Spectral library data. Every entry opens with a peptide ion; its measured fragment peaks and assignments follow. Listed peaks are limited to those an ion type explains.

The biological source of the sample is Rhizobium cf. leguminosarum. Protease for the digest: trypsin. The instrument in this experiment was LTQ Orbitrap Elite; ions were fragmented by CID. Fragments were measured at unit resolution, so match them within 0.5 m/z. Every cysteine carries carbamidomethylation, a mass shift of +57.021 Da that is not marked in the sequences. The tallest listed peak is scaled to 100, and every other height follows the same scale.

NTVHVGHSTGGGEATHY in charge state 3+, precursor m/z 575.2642
705.28 = 100.0% (y14 2+)
754.84 = 66.2% (y15 2+)
791.20 = 65.2% (y8)
503.67 = 38.5% (y15 3+)
551.32 = 27.7% (b5)
416.59 = 25.3% (b8 2+)
373.08 = 22.6% (y11 3+ or b7 2+)
745.35 = 22.5% (b7)
467.10 = 22.1% (b9 2+)
636.77 = 22.0% (y13 2+)
792.27 = 21.8% (y8 M+1)
458.44 = 20.1% (b9-H2O 2+)
892.38 = 19.6% (y9)
734.22 = 17.1% (y7)
771.79 = 16.7% (b16 2+)
587.18 = 15.4% (y12 2+)
Confidence in the match: 99%

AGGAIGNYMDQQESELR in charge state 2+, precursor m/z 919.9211
1135.39 = 100.0% (y9)
1469.62 = 99.9% (y12)
1004.39 = 71.6% (y8)
1470.55 = 58.5% (y12 M+1)
791.75 = 52.1% (y13 2+)
1298.53 = 43.6% (y10)
1136.44 = 42.9% (y9 M+1)
889.32 = 34.4% (y7)
1005.36 = 31.5% (y8 M+1)
1299.48 = 31.2% (y10 M+1)
633.18 = 30.9% (y5)
884.78 = 30.4% (y16 2+)
761.25 = 28.0% (y6)
1412.56 = 27.9% (y11)
504.17 = 27.8% (y4)
687.17 = 27.6% (b8-NH3)
524.16 = 27.2% (b7-NH3)
818.21 = 24.6% (b9-NH3)
890.20 = 17.5% (y7 M+1)
1413.54 = 16.9% (y11 M+1)
688.13 = 14.4% (b8-NH3 M+1)
950.29 = 14.2% (b10)
855.78 = 13.5% (y15 2+)
370.05 = 13.1% (b5)
Confidence in the match: 99%

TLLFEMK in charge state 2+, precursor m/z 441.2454
667.20 = 100.0% (y5)
186.92 = 37.3% (a2)
214.86 = 35.4% (b2)
668.18 = 29.7% (y5 M+1)
554.15 = 17.4% (y4)
328.01 = 14.2% (b3)
604.17 = 4.8% (b5)
555.17 = 3.5% (y4 M+1)
407.05 = 2.7% (y3)
Confidence in the match: 85%